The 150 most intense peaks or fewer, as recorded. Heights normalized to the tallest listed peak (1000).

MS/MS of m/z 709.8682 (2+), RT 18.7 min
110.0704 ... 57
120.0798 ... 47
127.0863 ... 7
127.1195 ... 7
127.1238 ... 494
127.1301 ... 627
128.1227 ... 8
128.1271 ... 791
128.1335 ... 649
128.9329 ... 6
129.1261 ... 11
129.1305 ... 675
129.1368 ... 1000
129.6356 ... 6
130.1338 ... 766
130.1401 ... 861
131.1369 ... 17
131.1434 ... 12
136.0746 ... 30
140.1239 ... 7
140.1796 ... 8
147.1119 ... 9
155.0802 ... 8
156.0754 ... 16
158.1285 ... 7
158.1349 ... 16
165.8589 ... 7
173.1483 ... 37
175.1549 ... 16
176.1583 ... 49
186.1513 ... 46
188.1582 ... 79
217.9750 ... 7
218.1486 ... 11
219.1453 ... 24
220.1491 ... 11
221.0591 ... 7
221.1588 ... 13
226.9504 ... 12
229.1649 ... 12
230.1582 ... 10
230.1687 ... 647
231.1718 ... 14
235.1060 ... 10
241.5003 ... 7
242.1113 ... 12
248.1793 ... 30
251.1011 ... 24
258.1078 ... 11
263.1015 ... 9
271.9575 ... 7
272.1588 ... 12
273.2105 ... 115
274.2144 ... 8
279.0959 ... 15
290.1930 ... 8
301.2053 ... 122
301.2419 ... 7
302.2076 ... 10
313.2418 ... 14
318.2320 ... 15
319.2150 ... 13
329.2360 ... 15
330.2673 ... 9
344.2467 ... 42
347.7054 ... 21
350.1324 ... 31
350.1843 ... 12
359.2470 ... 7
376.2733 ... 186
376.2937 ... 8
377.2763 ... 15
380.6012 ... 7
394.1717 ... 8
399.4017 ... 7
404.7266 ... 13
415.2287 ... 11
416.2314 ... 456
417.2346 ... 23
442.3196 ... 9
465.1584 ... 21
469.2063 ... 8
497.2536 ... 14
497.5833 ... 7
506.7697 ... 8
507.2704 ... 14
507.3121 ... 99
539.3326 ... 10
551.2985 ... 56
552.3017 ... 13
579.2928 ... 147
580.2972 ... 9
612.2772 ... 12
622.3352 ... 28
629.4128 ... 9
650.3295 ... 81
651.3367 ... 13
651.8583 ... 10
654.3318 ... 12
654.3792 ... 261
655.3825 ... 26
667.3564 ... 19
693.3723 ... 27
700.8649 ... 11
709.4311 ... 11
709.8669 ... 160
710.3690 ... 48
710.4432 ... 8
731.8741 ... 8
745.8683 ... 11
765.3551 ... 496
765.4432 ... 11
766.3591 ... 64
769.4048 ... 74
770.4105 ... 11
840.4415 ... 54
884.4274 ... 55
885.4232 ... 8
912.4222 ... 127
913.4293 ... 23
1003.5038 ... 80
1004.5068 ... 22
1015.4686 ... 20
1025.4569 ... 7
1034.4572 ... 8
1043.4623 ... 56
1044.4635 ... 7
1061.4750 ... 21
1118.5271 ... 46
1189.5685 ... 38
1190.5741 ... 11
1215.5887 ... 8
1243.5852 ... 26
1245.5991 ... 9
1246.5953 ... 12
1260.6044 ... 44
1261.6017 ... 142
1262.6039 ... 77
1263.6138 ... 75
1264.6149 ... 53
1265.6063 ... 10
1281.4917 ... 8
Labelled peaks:
  120.08 F immonium
  127.12 reporter
  127.12 reporter
  127.13 reporter
  128.12 reporter
  128.13 reporter
  128.13 reporter
  129.13 reporter
  129.13 reporter
  129.14 reporter
  130.13 reporter
  130.14 reporter
  131.14 reporter
  131.14 reporter
  136.07 Y immonium
  230.17 whole tag
  231.17 whole tag isotope
  235.11 int. YA
  251.10 int. DY-CO
  263.10 int. DF
  273.21 a1
  274.21 a1 isotope
  279.10 int. DY
  301.21 b1
  302.21 b1 isotope
  350.13 int. DYA
  359.25 y1-NH3
  376.27 y1
  377.28 y1 isotope
  416.23 b2
  417.23 b2 isotope
  465.16 int. DYAD
  507.31 y2
  551.30 a3
  552.30 a3 isotope
  579.29 b3
  580.30 b3 isotope
  622.34 a4
  650.33 b4
  651.34 b4 isotope
  654.38 y3
  655.38 y3 isotope
  700.86 p-H2O++
  709.87 p++
  710.37 p++ isotope
  765.36 b5
  766.36 b5 isotope
  769.40 y4
  770.41 y4 isotope
  840.44 y5
  884.43 a6
  885.42 a6 isotope
  912.42 b6
  913.43 b6 isotope
  1003.50 y6
  1004.51 y6 isotope
  1015.47 a7
  1025.46 b7-H2O
  1043.46 b7
  1044.46 b7 isotope
  1118.53 y7
Candidate: (+229.16)-ADYADFMK(+229.16) - 99%
Modified residues: a TMT 6/10/11-plex tag on the N-terminus and a TMT 6/10/11-plex tag on K8; Precursor error: -7.0 ppm; Intensity explained: 87%; Bonds covered: 7 of 7

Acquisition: They suggest casein labelled with tandem mass tags (TMT) and measured in four runs, possibly as a method or standard test. The enzyme used for digestion was trypsin. Ion dissociation was performed by HCD.